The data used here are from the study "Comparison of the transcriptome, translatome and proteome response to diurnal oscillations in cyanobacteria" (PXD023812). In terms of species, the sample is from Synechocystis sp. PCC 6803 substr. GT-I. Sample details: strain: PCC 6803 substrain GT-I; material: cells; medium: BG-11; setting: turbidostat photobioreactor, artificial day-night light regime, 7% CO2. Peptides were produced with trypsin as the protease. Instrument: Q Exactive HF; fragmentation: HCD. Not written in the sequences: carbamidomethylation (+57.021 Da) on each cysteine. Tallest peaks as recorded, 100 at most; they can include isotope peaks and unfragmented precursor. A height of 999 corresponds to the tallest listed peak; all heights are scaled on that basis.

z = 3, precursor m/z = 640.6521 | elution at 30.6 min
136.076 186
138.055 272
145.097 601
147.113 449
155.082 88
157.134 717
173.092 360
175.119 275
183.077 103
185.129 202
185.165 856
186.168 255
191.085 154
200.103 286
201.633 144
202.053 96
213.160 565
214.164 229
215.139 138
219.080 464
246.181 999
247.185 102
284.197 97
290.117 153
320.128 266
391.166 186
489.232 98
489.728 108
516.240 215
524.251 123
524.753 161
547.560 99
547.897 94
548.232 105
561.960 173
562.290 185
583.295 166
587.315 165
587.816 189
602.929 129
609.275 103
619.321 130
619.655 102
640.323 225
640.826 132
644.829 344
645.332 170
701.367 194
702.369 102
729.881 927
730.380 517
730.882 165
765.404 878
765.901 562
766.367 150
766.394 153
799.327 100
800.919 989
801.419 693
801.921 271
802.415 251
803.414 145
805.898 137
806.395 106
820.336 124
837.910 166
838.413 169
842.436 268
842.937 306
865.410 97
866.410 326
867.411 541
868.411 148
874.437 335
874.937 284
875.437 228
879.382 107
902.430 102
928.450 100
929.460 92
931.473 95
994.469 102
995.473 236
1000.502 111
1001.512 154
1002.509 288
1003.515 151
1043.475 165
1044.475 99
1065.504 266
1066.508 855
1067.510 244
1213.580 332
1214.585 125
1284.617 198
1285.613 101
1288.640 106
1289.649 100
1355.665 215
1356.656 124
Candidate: TAM[Oxidation]AAGIDAINRTEGADVK (confidence 99%)
Calculated mass: 1918.9418 Da | Precursor error: -3.8 ppm | Intensity explained: 47% | Backbone bonds with an ion: 9 of 18 | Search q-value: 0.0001 | Species: Synechocystis sp. | Measured neutral mass: 1918.934 Da | Order not shown by the fragments: T1-A2, A9-D17
Peak identities: 147.113 y1, 246.181 y2, 587.315 y11²⁺, 1288.640 y12, 644.829 y12²⁺, 701.367 y13²⁺, 729.881 y14²⁺, 765.404 y15²⁺, 800.919 y16²⁺, 874.437 y17²⁺, 583.295 y17³⁺, 173.092 b2, 320.128 b3, 391.166 b4, 842.436 y17-CH4SO²⁺, 155.082 b2-H2O, 145.097 a2, 619.321 prec-CH4SO³⁺, 200.103 internal AAG, 290.117 internal AM[Oxidation]A, 247.185 y2+i, 587.816 y11²⁺+i, 619.655 prec-CH4SO³⁺+i, 645.332 y12²⁺+i, 730.380 y14²⁺+i, 730.882 y14²⁺+2i, 765.901 y15²⁺+i, 801.419 y16²⁺+i, 801.921 y16²⁺+2i, 802.415 y16²⁺+3i, 842.937 y17-CH4SO²⁺+i, 874.937 y17²⁺+i, 875.437 y17²⁺+2i, 1289.649 y12+i